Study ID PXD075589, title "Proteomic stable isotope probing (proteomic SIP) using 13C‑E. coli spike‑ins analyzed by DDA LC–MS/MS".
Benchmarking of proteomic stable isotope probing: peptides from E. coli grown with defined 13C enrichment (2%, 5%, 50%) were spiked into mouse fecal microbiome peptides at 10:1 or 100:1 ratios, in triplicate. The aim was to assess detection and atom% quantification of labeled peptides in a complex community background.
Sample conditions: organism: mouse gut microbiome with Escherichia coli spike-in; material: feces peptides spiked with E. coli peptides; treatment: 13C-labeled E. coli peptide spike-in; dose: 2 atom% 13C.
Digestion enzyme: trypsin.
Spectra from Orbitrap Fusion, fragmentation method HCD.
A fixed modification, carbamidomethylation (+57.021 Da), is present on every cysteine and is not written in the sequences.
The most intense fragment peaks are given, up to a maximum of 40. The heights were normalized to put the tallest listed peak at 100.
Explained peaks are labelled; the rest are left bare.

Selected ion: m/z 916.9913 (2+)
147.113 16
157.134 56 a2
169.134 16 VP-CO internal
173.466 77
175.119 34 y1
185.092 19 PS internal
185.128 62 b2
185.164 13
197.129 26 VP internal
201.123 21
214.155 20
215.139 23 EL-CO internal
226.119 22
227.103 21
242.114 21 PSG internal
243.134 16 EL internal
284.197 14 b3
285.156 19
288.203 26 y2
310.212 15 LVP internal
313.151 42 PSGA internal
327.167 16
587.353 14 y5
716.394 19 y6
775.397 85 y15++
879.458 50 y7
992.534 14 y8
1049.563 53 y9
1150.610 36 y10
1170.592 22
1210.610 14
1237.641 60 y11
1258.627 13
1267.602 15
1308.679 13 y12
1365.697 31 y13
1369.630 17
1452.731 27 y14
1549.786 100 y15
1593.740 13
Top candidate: ALVPSGASTGIYEAVELR - 0.99
Mods: none
Chemical formula: C81H133N21O27
Precursor mass error: +0.0 ppm
Intensity explained: 73%
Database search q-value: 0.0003
Measured neutral mass: 1831.968 Da